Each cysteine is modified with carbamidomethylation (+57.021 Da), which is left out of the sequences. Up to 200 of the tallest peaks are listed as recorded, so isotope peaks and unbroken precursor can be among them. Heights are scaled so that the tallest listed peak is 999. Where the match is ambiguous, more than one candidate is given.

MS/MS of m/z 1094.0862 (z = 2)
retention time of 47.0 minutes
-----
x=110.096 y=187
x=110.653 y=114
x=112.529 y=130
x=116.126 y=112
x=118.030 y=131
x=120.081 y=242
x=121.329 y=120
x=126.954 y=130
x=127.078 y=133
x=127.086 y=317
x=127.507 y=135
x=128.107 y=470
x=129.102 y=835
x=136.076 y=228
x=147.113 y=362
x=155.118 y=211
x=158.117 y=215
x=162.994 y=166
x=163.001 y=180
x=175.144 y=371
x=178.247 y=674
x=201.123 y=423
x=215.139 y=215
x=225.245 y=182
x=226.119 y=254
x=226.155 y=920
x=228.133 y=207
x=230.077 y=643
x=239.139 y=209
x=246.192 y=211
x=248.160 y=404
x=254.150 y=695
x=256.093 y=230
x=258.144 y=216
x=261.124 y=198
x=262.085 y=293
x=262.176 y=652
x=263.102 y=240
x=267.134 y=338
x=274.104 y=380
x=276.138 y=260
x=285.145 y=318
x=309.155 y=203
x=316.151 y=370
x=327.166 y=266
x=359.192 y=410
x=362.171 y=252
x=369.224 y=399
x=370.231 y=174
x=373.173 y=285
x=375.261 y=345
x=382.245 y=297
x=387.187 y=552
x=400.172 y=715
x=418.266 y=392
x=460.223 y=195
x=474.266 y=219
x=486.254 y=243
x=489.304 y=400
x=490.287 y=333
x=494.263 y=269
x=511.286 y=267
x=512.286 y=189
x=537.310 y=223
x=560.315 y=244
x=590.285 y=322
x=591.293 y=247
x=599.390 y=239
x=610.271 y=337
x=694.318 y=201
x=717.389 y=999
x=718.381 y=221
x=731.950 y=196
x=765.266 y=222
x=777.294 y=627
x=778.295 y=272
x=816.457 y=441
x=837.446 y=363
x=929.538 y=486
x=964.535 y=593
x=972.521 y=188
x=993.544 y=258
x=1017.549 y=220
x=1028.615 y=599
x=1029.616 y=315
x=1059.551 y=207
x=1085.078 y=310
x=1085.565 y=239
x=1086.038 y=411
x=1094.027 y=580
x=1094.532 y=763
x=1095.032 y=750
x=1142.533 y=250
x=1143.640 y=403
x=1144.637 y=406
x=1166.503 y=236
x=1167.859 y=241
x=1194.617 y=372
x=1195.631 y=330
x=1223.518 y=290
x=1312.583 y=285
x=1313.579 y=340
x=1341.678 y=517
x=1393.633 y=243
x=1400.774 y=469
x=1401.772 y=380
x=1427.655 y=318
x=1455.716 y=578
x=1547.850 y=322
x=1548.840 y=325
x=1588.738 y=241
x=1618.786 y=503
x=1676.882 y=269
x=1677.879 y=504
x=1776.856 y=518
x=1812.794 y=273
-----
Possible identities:
  [+26.0157]-QVKEEFGSIDVLVNNAGITK [likely]
Peak assignments: immonium F = 120.081 | a1 = 127.086 | y1-H2O = 129.102 | y1 = 147.113 | a2 = 226.155 | y2 = 248.160 | b2 = 254.150 | internal GSI = 258.144 | internal SID = 316.151 | internal GSID = 373.173 | b3 = 382.245 | internal KEE = 387.187 | y4 = 418.266 | internal VKEE = 486.254 | y5 = 489.304 | b4-NH3 = 494.263 | b4 = 511.286 | b4 isotope = 512.286 | y7 = 717.389 | y8 = 816.457 | y9 = 929.538 | y10 = 1028.615 | y10 isotope = 1029.616 | precursor-H2O 2+ = 1085.078 | precursor-NH3 2+ = 1085.565 | b10-NH3 = 1142.533 | y11 = 1143.640 | y11 isotope = 1144.637 | y14 = 1400.774 | y14 isotope = 1401.772 | y15 = 1547.850 | y15 isotope = 1548.840 | y16 = 1676.882 | y16 isotope = 1677.879

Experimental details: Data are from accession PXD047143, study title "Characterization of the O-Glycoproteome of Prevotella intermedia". The sample comes from Prevotella intermedia ATCC 25611 = DSM 20706. The sample: strain: ATCC 25611. The peptides come from proteins digested with trypsin. Note that the data were acquired on Orbitrap Fusion Lumos with HCD fragmentation.